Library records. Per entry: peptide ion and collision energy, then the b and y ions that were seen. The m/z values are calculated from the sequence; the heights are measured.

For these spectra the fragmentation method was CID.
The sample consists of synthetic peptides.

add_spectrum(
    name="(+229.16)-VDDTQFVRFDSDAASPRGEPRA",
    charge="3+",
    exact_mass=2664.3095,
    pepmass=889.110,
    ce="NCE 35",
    productMz=np.array([1654.791, 1452.732, 1213.592, 1210.588, 1190.637, 1162.061, 1126.560, 1111.533, 1097.540, 1069.029, 1054.019, 1034.536, 1011.533, 990.979, 942.452, 940.496, 935.467, 898.936, 869.459, 865.932, 863.418, 827.899, 816.398, 788.399, 782.427, 770.386, 738.347, 726.870, 685.374, 669.356, 664.813, 660.340, 607.300, 595.822, 559.292, 529.273, 506.270, 470.752, 444.266, 391.717, 343.209, 329.239]),
    h=np.array([7, 8, 4, 2, 7, 100, 12, 11, 4, 13, 14, 1, 8, 4, 2, 7, 2, 5, 25, 14, 16, 51, 7, 10, 5, 7, 2, 24, 5, 8, 2, 2, 14, 4, 18, 6, 24, 5, 7, 1, 29, 2]),
    assignment=["b12", "b10", "y12", "b20++", "b8", "b19++", "y11", "y20++", "b18++", "b17++", "y19++", "b7", "y10", "b16++", "b15++", "y9", "b6", "b14++", "y8", "y16++", "b13++", "b12++", "y15++", "b5", "y7", "b11++", "y14++", "b10++", "y6", "b9++", "y13++", "b4", "y12++", "b8++", "b3", "y5", "y10++", "y9++", "b2", "y7++", "y3", "b1"]
)

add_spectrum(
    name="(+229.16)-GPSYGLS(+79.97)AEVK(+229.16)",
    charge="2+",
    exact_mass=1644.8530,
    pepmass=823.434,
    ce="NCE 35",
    productMz=np.array([1359.676, 1270.592, 1262.623, 1175.591, 1171.523, 1042.481, 1012.528, 971.444, 955.506, 842.422, 804.445, 691.361, 680.342, 675.424, 634.340, 631.815, 604.387, 588.299, 506.768, 478.257, 475.344, 471.276, 384.244, 376.276, 287.192]),
    h=np.array([10, 50, 9, 15, 24, 8, 15, 3, 5, 33, 39, 20, 9, 81, 35, 21, 21, 11, 5, 3, 47, 9, 1, 100, 10]),
    assignment=["y10", "b10", "y9", "y8", "b9", "b8", "y7", "b7", "y6", "y5", "b6", "b5", "y10++", "y4", "b4", "y9++", "y3", "y8++", "y7++", "y6++", "y2", "b3", "b2", "y1", "b1"]
)

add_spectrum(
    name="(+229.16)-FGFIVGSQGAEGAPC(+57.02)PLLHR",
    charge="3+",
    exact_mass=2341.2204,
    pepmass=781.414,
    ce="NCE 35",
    productMz=np.array([1707.836, 1450.753, 1405.700, 1379.716, 1322.694, 1277.642, 1220.620, 1193.652, 1149.583, 1122.615, 1084.562, 1065.593, 1020.541, 983.502, 963.519, 954.991, 937.534, 892.482, 881.457, 850.502, 824.915, 795.429, 793.481, 775.381, 746.870, 703.354, 694.413, 639.325, 635.399, 610.814, 581.328, 575.295, 538.346, 510.774, 482.263, 446.745, 434.260, 425.262, 398.218, 377.239, 312.178]),
    h=np.array([1, 14, 5, 3, 8, 8, 3, 5, 11, 9, 22, 14, 29, 4, 9, 2, 12, 100, 3, 14, 3, 10, 39, 3, 14, 7, 46, 10, 26, 3, 11, 4, 3, 8, 4, 26, 2, 7, 2, 3, 5]),
    assignment=["b15", "b13", "y13", "b12", "b11", "y12", "y11", "b10", "y10", "b9", "b19++", "b8", "y9", "y19++", "y8", "y18++", "b7", "y7", "y17++", "b6", "y16++", "y6", "b5", "y15++", "y14++", "y13++", "b4", "y12++", "y5", "y11++", "b3", "y10++", "y4", "y9++", "y8++", "y7++", "b2", "y3", "y6++", "b1", "y2"]
)

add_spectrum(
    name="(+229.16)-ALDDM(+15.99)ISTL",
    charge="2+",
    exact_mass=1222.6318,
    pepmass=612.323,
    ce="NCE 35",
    productMz=np.array([1092.544, 991.497, 904.465, 791.381, 644.345, 580.301, 529.318, 433.266, 320.182, 233.150]),
    h=np.array([7, 69, 100, 34, 3, 21, 48, 7, 21, 28]),
    assignment=["b8", "b7", "b6", "b5", "b4", "y5", "b3", "y4", "y3", "y2"]
)

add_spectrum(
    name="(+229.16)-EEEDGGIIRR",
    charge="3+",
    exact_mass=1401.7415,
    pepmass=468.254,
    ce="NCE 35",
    productMz=np.array([959.452, 846.368, 732.325, 617.298, 614.410, 522.775, 488.255, 458.254, 444.304, 393.733, 359.213, 336.219, 331.220, 307.708, 175.119]),
    h=np.array([1, 3, 34, 8, 8, 2, 5, 5, 3, 15, 2, 100, 2, 1, 5]),
    assignment=["b7", "b6", "b4", "b3", "y5", "y9++", "b2", "y8++", "y3", "y7++", "b1", "y6++", "y2", "y5++", "y1"]
)

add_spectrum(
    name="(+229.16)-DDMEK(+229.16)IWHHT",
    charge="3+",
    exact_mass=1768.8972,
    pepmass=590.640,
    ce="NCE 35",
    productMz=np.array([825.927, 757.397, 720.307, 713.361, 693.347, 688.868, 655.847, 595.828, 580.263, 539.286, 525.806, 460.224, 394.183, 345.197, 257.124]),
    h=np.array([2, 100, 2, 1, 2, 29, 7, 9, 2, 10, 1, 9, 2, 1, 5]),
    assignment=["b9++", "b8++", "b4", "y9++", "y5", "b7++", "y8++", "b6++", "y4", "b5++", "y6++", "b2", "y3", "b1", "y2"]
)

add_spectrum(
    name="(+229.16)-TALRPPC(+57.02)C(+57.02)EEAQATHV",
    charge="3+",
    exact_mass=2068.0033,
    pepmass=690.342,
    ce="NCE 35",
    productMz=np.array([907.940, 884.411, 869.904, 857.416, 834.385, 821.898, 777.843, 768.493, 757.868, 755.368, 722.350, 671.440, 657.828, 651.266, 626.326, 602.740, 593.307, 555.289, 515.339, 513.292, 442.709, 427.230, 402.255, 356.193, 336.224, 255.145]),
    h=np.array([100, 1, 3, 60, 1, 49, 1, 1, 21, 1, 24, 8, 60, 40, 6, 1, 3, 2, 1, 3, 1, 2, 1, 3, 2, 9]),
    assignment=["b14++", "y8", "y15++", "b13++", "y14++", "b12++", "y13++", "b5", "b11++", "y7", "b10++", "b4", "b9++", "y11++", "y6", "y10++", "b8++", "y5", "b3", "b7++", "y8++", "y4", "b2", "y3", "b4++", "y2"]
)

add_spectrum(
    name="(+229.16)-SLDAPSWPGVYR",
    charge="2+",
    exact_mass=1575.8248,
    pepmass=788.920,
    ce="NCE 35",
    productMz=np.array([1402.720, 1260.637, 1239.657, 1147.553, 1140.589, 1032.526, 986.514, 961.489, 864.436, 800.435, 777.404, 713.403, 616.350, 591.325, 574.280, 545.313, 430.286, 389.206, 338.182, 317.202]),
    h=np.array([3, 4, 3, 9, 2, 96, 12, 24, 2, 5, 3, 1, 16, 12, 6, 100, 6, 1, 1, 7]),
    assignment=["b11", "y11", "b10", "y10", "b9", "y9", "b7", "y8", "y7", "b6", "y6", "b5", "b4", "y5", "y10++", "b3", "b2", "y6++", "y2", "b1"]
)

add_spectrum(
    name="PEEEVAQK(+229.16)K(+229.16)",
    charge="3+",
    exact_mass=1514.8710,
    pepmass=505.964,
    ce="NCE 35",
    productMz=np.array([783.352, 709.916, 655.293, 645.395, 584.256, 580.874, 570.809, 516.352, 485.188, 466.818, 431.300, 376.276, 367.270, 356.145, 227.103]),
    h=np.array([2, 40, 5, 100, 12, 31, 17, 48, 20, 67, 26, 23, 13, 12, 14]),
    assignment=["b7", "y8++", "b6", "y7++", "b5", "y6++", "b8++", "y5++", "b4", "y4++", "y3++", "y1", "y2++", "b3", "b2"]
)